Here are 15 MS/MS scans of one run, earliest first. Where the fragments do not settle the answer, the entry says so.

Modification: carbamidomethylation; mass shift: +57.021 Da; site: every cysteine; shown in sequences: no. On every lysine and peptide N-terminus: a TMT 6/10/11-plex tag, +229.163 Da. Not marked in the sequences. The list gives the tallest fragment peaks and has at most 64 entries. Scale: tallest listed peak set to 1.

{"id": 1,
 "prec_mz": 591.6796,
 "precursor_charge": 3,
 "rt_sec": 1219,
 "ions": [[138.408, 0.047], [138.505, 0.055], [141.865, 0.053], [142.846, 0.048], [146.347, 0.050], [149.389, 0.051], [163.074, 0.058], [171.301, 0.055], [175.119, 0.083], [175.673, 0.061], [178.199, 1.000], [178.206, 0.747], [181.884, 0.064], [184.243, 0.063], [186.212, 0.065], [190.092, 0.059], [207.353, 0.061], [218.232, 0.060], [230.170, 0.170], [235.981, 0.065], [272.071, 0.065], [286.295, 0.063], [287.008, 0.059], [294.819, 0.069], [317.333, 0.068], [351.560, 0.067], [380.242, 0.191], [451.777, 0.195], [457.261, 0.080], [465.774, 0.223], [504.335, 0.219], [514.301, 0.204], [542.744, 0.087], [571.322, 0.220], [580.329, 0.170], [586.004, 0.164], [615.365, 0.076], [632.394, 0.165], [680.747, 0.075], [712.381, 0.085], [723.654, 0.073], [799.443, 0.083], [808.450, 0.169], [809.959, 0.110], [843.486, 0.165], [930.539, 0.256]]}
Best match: unidentified

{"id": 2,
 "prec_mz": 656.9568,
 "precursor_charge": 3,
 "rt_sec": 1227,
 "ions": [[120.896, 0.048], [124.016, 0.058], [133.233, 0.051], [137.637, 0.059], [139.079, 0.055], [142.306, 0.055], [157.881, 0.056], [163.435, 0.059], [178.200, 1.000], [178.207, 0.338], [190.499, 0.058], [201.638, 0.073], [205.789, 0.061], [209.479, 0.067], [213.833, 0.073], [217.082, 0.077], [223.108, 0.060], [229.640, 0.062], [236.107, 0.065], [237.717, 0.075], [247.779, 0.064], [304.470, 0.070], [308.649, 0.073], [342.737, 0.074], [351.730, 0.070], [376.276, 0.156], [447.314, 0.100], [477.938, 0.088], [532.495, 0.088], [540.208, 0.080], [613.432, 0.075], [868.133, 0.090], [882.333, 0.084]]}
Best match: no confident match

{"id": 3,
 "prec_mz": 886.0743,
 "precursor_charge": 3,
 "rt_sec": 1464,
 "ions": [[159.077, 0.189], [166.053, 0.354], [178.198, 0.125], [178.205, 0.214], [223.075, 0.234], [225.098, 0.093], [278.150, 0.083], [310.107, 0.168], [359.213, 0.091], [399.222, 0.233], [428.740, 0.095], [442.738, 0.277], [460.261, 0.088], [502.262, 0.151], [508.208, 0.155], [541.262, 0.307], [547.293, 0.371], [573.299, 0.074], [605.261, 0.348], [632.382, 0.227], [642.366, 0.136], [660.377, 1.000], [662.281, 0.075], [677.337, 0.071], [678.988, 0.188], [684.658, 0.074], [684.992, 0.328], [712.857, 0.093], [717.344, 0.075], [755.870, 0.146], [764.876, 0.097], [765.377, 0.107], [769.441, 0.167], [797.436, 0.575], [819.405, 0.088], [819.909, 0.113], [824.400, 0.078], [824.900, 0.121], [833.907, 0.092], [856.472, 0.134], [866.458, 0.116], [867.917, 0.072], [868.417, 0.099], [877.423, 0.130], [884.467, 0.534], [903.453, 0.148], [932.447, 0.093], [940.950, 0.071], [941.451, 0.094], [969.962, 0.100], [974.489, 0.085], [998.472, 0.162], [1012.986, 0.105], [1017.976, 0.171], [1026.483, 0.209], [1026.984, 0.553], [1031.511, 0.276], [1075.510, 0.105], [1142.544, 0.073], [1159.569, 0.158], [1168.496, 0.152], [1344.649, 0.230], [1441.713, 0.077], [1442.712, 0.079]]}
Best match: ETSLHSPSNTSASHSQGGGPPTSGM[Oxidation] 99%
Modified residues: oxidation on M25 | Chemical formula: C104[13C]4H171N32[15N]O43S | Order taken from the database: P7-A12, H14-Q16, P21-T22
Marked peaks: 159.077 = y2-CH4SO, 166.053 = y1, 223.075 = y2, 225.098 = int. HS, 310.107 = y3, 359.213 = b1, 399.222 = b5 2+, 442.738 = b6 2+, 460.261 = b2, 508.208 = y5, 541.262 = y6-CH4SO, 547.293 = b3, 605.261 = y6, 632.382 = a4, 642.366 = b4-H2O, 660.377 = b4, 662.281 = y7, 755.870 = b13-H2O 2+, 764.876 = b13 2+, 765.377 = b13 2+ isotope, 769.441 = a5, 797.436 = b5, 824.400 = b14-H2O 2+, 824.900 = b14-NH3 2+, 856.472 = a6, 866.458 = b6-H2O, 867.917 = b15-H2O 2+, 868.417 = b15-NH3 2+, 884.467 = b6, 932.447 = b16-NH3 2+, 940.950 = b16 2+, 941.451 = b16 2+ isotope, 1017.976 = b19-NH3 2+, 1026.483 = b19 2+, 1441.713 = b12, 1442.712 = b12 isotope

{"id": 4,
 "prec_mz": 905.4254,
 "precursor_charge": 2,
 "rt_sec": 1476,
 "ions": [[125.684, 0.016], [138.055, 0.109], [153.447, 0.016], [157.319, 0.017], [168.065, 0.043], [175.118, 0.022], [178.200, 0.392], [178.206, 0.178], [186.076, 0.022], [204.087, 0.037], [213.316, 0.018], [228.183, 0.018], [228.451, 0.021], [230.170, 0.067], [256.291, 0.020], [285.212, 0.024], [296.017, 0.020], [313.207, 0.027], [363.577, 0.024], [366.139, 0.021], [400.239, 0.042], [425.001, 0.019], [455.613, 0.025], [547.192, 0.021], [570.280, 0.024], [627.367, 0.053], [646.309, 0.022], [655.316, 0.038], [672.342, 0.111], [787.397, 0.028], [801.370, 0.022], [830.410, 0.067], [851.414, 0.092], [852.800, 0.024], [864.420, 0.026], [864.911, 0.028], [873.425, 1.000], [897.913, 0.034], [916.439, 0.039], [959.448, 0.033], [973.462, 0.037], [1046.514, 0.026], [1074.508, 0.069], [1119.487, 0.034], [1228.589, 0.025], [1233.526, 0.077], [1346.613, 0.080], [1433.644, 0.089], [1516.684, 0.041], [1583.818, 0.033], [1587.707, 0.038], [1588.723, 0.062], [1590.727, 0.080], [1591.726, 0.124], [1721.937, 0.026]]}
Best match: M[Oxidation]SINCEGTPGQQSR 90%
Modified residues: oxidation on M1 | Chemical formula: C68[13C]4H121N22[15N]O27S2 | Order taken from the database: G7-T8, P9-S13
Marked peaks: 175.118 = y1, 230.170 = tag ion, 400.239 = b2-CH4SO, 627.367 = b4-CH4SO, 655.316 = y6-NH3, 672.342 = y6, 787.397 = b5-CH4SO, 830.410 = y8, 873.425 = precursor-CH4SO 2+, 916.439 = b6-CH4SO, 959.448 = y9, 973.462 = b7-CH4SO, 1074.508 = b8-CH4SO, 1119.487 = y10, 1228.589 = b10-CH4SO, 1233.526 = y11, 1346.613 = y12, 1433.644 = y13

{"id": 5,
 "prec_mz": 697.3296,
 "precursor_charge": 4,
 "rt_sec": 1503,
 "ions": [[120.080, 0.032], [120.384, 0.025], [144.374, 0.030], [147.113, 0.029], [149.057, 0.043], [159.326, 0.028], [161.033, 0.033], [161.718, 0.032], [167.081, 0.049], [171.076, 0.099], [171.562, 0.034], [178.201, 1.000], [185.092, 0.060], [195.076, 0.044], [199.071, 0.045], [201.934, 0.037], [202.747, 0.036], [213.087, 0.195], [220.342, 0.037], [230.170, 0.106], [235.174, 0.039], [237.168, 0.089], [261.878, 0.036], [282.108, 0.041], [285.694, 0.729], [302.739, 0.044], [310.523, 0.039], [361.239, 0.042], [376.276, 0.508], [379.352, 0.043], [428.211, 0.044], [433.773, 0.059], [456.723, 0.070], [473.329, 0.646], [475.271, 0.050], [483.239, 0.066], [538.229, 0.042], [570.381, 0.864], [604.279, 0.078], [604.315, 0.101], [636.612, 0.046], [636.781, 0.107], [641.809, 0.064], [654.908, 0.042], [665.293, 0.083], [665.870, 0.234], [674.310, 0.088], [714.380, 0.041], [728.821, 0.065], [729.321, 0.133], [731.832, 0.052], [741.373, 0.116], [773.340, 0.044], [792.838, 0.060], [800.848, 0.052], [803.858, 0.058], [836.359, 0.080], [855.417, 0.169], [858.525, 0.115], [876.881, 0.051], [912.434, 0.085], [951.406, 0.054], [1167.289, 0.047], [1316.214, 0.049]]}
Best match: TGSEHNGPM[Oxidation]DGQSGSETSPDPPK 90%
Modified residues: oxidation on M9 | Chemical formula: C108[13C]8H182N30[15N]2O45S | Order taken from the database: T1-S3, P8-Q12, S13-G14, S15-D20
Marked peaks: 167.081 = int. SP-H2O, 185.092 = int. SP, 213.087 = int. PD, 230.170 = tag ion, 237.168 = y2 2+, 285.694 = y3 2+, 376.276 = y1, 428.211 = b6 2+, 456.723 = b7 2+, 473.329 = y2, 475.271 = b3, 570.381 = y3, 604.315 = b4, 728.821 = b12 2+, 741.373 = b5, 800.848 = b14 2+, 855.417 = b6, 912.434 = b7

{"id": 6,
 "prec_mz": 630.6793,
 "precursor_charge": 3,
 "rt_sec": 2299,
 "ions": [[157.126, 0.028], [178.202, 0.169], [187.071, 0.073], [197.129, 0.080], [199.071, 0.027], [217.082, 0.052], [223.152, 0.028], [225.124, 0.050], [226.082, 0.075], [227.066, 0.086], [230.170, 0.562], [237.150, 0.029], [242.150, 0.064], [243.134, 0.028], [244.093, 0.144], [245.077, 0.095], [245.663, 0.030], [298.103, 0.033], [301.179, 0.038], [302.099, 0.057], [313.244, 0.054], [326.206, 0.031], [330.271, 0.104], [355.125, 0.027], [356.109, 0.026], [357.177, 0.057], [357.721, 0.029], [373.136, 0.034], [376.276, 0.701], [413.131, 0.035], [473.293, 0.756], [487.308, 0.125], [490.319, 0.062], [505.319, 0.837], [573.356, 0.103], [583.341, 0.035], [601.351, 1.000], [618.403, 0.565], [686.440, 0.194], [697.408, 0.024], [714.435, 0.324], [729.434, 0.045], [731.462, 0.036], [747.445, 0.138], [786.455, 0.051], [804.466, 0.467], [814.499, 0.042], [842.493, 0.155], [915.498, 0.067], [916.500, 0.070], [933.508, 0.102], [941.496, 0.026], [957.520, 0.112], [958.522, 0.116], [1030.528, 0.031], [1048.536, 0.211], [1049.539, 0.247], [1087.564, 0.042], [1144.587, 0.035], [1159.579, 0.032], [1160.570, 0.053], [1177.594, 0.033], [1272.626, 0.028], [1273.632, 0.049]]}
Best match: no peptide assigned

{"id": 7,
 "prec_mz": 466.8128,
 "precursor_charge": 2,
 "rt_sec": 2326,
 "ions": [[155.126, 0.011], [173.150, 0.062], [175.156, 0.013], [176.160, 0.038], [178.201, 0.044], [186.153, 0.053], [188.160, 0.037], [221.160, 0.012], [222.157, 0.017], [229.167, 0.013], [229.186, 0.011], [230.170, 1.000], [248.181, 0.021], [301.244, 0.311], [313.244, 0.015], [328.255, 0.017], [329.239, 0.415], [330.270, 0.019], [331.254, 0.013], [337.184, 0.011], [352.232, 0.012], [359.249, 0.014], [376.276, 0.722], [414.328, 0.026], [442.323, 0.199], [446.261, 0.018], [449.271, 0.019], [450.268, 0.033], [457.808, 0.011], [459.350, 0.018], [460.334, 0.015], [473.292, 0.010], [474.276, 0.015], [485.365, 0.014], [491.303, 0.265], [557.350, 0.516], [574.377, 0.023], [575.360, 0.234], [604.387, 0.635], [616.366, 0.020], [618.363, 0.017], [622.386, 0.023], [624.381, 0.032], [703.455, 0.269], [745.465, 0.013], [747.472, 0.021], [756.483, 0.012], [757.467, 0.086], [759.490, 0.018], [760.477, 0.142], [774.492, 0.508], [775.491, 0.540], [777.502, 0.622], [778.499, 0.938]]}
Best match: no reliable match

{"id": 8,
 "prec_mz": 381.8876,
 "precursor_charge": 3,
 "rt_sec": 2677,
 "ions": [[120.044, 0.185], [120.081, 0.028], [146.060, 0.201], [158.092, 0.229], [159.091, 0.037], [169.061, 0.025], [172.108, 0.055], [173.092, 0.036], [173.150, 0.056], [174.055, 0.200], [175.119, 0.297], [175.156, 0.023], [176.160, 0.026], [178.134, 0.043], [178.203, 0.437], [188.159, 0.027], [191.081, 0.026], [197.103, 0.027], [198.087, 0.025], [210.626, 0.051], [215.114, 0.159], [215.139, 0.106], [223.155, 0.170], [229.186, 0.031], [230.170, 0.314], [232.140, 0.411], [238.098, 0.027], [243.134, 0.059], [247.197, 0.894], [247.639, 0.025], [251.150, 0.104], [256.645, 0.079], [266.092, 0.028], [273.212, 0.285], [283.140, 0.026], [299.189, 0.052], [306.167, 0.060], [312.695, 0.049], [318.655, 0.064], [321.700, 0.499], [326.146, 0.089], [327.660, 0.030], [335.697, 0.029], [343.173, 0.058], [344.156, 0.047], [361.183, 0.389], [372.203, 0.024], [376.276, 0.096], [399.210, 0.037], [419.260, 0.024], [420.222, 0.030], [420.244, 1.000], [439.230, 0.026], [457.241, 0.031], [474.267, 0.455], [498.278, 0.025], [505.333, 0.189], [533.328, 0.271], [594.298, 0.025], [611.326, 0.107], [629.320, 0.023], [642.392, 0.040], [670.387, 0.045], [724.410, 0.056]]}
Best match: unknown

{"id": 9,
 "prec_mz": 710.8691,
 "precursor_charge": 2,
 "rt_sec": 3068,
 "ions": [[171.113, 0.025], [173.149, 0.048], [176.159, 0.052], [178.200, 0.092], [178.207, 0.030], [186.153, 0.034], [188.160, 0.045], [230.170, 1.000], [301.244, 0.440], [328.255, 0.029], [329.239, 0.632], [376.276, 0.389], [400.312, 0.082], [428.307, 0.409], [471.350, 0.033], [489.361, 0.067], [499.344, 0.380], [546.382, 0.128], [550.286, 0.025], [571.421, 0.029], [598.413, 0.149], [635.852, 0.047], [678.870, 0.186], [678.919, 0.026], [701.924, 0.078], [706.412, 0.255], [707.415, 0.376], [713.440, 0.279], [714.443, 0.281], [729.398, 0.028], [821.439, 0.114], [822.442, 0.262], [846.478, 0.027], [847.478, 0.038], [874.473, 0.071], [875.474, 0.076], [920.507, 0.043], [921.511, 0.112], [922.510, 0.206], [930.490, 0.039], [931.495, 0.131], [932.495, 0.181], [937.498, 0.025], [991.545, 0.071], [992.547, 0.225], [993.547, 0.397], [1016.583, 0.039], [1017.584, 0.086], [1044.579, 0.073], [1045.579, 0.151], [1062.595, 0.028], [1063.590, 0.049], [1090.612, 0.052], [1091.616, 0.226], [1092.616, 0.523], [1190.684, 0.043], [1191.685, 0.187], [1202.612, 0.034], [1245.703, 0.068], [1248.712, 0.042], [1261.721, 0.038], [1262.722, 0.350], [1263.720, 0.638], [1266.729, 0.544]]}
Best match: no reliable match
Several fragments fit a peptide of similar m/z: VVAVDCGIK, 2+, precursor 709.93. Ions: 376.276 = y1, 428.307 = b2, 489.361 = y2, 499.344 = b3, 546.382 = y3, 598.413 = b4, 706.412 = y4, 713.440 = b5, 821.439 = y5, 920.507 = y6, 930.490 = b7, 991.545 = y7, 1090.612 = y8

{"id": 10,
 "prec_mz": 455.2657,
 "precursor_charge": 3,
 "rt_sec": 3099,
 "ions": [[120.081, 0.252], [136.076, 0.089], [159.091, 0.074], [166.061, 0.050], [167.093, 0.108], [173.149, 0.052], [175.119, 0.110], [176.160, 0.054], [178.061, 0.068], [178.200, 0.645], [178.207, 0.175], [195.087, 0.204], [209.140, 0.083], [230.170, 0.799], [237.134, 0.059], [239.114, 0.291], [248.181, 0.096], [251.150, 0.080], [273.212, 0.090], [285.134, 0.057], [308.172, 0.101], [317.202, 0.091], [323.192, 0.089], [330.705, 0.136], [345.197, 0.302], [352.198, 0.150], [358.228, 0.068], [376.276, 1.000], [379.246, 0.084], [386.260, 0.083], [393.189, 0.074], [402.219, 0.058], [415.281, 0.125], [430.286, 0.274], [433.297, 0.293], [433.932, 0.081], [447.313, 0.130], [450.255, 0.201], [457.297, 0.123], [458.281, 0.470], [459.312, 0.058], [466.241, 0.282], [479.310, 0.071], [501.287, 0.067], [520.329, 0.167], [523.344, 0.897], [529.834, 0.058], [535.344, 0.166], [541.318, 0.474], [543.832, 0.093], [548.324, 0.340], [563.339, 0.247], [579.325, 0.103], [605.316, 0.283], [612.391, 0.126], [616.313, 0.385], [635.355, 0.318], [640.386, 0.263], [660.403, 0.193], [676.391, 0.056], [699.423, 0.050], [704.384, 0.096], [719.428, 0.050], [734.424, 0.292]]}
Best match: DIM[Oxidation]VHFK 80%; alternatively something unlisted 20%
Marked peaks: 120.081 = F immonium, 230.170 = tag ion, 317.202 = a1, 330.705 = y3 2+, 345.197 = b1, 376.276 = y1, 430.286 = a2, 433.932 = precursor-CH4SO 3+, 458.281 = b2, 523.344 = y2, 541.318 = b3-CH4SO, 605.316 = b3, 640.386 = b4-CH4SO, 660.403 = y3, 676.391 = a4, 704.384 = b4

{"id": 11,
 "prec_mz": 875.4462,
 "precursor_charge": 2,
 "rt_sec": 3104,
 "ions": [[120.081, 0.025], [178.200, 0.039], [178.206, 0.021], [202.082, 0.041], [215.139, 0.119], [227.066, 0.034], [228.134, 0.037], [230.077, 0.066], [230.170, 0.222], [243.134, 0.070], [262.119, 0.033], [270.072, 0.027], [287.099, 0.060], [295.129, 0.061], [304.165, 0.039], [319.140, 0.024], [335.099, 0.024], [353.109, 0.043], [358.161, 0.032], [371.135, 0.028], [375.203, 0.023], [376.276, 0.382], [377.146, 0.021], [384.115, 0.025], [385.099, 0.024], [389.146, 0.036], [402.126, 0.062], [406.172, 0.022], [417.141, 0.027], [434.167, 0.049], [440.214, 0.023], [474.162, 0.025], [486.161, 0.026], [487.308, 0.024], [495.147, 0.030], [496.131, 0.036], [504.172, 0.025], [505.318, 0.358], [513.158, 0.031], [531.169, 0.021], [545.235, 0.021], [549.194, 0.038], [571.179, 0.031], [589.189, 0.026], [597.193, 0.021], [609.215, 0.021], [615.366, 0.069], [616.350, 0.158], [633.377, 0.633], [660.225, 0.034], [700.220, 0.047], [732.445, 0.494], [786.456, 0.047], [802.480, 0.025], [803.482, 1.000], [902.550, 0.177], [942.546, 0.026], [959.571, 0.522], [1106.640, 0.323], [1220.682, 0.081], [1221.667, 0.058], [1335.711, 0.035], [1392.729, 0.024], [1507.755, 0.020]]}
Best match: unidentified

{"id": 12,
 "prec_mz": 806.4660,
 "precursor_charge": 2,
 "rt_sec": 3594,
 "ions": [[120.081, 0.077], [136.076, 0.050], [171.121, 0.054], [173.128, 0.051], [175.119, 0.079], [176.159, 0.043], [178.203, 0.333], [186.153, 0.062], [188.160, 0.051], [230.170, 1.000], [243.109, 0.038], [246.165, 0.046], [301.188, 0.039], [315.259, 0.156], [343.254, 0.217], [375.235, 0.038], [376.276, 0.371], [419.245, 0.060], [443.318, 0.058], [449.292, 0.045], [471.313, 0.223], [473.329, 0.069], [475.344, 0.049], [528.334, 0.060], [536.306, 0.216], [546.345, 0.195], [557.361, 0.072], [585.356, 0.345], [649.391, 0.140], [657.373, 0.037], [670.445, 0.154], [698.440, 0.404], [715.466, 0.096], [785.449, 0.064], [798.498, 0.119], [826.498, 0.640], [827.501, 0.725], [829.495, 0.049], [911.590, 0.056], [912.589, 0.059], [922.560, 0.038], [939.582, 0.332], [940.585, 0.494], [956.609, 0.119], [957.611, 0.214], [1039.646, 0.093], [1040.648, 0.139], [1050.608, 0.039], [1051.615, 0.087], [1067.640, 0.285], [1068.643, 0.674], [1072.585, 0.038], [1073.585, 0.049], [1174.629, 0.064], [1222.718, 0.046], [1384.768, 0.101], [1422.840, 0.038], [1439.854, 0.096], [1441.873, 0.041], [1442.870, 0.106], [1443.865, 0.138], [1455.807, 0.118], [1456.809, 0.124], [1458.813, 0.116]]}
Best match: not identified

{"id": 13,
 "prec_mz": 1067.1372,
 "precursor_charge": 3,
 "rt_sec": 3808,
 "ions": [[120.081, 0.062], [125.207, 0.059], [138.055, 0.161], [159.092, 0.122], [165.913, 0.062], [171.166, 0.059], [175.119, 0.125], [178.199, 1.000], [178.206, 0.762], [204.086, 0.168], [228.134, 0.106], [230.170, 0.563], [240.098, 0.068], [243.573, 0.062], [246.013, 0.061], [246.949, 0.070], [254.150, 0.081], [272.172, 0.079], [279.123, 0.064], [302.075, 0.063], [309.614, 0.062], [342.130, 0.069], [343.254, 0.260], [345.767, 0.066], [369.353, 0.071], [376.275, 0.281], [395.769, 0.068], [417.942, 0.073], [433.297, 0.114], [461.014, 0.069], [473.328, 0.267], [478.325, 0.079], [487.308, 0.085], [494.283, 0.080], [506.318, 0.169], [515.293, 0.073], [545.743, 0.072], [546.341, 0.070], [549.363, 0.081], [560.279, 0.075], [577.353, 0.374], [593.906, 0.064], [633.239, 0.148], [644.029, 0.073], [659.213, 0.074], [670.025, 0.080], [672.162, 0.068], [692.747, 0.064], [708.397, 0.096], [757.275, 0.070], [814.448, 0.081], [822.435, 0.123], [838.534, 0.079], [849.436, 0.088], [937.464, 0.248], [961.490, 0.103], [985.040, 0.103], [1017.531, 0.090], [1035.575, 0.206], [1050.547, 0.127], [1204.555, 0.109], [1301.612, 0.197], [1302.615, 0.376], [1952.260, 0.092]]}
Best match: no reliable match

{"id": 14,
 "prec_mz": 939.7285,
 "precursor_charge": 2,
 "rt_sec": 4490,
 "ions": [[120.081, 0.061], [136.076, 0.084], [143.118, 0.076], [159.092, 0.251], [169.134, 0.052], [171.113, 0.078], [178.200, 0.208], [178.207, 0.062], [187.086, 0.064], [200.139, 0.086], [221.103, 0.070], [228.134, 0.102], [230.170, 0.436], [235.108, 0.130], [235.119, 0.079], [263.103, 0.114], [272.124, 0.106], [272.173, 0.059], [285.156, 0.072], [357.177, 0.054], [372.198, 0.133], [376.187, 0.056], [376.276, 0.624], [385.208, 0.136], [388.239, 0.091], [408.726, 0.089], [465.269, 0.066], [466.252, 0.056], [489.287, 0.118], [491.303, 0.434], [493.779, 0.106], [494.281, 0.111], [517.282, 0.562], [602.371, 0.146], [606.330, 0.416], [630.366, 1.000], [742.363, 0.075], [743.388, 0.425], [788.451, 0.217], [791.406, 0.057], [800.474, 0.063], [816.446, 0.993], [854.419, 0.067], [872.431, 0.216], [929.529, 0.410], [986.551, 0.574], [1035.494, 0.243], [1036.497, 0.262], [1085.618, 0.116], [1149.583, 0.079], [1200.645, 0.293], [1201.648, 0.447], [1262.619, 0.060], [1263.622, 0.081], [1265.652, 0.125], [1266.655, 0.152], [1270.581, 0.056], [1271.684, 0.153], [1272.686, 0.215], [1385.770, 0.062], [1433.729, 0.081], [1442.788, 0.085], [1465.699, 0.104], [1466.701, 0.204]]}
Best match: none found
Several fragments fit a peptide of similar m/z: GTELWLGVDALGLNIYEHDDK, 3+, precursor 939.50. Ions: 376.276 = y1, 388.239 = b2, 491.303 = y2, 517.282 = b3, 606.330 = y3, 630.366 = b4, 743.388 = y4, 816.446 = b5, 872.431 = y5, 929.529 = b6, 986.551 = b7, 1035.494 = y6, 1085.618 = b8, 1200.645 = b9, 1262.619 = y8, 1271.684 = b10

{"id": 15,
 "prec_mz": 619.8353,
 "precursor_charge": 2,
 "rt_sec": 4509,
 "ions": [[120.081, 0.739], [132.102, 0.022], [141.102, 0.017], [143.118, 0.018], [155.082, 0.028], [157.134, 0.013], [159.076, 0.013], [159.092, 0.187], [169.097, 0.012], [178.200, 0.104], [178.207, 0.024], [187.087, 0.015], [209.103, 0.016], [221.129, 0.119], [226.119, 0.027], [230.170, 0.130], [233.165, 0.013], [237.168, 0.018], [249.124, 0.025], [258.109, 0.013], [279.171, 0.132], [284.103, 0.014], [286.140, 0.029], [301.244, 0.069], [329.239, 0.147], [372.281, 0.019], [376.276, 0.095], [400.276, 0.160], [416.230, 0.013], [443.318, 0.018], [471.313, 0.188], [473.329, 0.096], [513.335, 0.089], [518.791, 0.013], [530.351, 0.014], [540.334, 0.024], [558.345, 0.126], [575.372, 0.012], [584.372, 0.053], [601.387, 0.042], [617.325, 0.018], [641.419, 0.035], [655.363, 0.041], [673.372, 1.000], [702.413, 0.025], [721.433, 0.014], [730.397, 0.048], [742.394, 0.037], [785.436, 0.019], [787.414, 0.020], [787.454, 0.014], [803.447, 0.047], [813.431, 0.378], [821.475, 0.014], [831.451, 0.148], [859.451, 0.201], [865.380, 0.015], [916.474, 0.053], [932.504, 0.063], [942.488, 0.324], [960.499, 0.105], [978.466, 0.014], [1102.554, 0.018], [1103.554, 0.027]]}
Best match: unassigned

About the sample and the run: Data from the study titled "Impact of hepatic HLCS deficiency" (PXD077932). The biological material was derived from Mus musculus. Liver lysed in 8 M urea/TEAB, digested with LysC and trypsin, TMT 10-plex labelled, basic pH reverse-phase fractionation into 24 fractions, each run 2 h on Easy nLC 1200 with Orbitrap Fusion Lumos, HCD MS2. Experimental condition: run type: fraction series; material: liver; genotype: Hlcs floxed; time: 24 h fasted; tmt mix: eGFP-injected control and iCre-injected Hlcs liver knockout; fraction: 7. Proteins were proteolysed with trypsin. Run on Orbitrap Fusion Lumos, fragmented with HCD.